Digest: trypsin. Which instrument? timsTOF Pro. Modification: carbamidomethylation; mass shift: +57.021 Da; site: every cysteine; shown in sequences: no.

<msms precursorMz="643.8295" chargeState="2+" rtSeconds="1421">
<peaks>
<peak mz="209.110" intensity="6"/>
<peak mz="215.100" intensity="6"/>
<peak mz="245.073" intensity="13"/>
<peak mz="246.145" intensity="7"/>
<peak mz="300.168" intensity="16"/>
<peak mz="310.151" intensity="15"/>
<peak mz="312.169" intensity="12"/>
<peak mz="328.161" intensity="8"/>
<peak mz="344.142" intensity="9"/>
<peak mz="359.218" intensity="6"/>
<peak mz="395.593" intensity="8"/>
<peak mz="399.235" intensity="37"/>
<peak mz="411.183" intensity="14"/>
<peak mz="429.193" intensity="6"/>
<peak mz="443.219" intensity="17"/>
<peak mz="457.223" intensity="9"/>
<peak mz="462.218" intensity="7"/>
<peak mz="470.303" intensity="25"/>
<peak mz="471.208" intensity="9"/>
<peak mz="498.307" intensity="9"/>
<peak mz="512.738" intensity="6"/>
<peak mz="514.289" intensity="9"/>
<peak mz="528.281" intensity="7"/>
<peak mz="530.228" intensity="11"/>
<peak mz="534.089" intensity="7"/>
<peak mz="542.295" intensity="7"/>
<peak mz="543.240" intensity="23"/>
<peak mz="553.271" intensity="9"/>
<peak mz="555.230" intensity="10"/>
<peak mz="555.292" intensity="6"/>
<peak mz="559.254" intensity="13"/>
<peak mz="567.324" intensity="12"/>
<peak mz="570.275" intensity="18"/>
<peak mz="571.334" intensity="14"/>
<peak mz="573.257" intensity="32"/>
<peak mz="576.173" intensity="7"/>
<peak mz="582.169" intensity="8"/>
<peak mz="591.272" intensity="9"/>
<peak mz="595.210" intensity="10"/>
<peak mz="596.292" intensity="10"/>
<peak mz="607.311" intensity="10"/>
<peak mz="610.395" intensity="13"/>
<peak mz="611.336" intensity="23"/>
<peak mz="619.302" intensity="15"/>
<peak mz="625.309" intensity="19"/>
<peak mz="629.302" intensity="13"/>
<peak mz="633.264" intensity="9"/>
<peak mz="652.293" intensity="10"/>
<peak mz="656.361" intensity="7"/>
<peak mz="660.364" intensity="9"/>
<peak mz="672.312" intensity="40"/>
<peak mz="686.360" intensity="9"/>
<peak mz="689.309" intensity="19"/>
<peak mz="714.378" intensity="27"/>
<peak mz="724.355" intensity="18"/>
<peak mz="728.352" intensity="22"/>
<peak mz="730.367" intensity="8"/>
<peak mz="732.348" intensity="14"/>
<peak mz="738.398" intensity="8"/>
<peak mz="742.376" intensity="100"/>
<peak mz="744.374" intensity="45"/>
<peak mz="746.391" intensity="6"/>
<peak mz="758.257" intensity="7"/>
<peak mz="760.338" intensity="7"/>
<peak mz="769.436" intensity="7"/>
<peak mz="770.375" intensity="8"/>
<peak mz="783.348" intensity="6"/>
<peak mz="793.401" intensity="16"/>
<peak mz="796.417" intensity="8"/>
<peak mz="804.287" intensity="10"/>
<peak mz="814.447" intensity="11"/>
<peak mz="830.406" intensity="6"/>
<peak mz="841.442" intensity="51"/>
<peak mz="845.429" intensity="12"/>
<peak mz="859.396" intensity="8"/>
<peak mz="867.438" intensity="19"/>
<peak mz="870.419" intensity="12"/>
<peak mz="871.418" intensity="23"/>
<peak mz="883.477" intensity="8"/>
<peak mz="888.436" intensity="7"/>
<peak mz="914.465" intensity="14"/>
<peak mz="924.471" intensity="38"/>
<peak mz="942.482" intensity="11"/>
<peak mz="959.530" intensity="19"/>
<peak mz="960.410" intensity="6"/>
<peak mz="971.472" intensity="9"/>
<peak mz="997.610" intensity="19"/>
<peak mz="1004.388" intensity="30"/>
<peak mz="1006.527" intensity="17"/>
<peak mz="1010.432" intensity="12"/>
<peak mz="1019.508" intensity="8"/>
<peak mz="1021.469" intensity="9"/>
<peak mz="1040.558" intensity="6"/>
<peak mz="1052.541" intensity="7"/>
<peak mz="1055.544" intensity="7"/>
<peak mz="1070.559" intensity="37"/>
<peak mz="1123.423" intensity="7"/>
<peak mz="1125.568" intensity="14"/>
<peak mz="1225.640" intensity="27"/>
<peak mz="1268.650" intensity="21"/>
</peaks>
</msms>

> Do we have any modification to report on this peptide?
No.

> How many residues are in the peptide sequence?
It has 11 residues.

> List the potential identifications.
WLVVDEVTQPT
Estimated confidence: 99%
Other contenders: none in contention

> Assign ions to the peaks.
742.376 b6; 841.442 b7; 924.471 b8-18; 1070.559 b9; 399.235 b3; 714.378 a6; 871.418 y8-17; 724.355 b6-18; 300.168 b2; 870.419 y8-18; 942.482 b8; 344.142 internal VDE; 498.307 b4; 1052.541 b9-18; 888.436 y8; 429.193 y4-17

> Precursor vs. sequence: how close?
That is an error of -8.5 ppm, since the calculated m/z is 643.8350.

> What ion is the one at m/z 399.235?
m/z 399.235 is assigned as b3, that is, the first 3 residues (WLV), charge 1+.

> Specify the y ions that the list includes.
y8.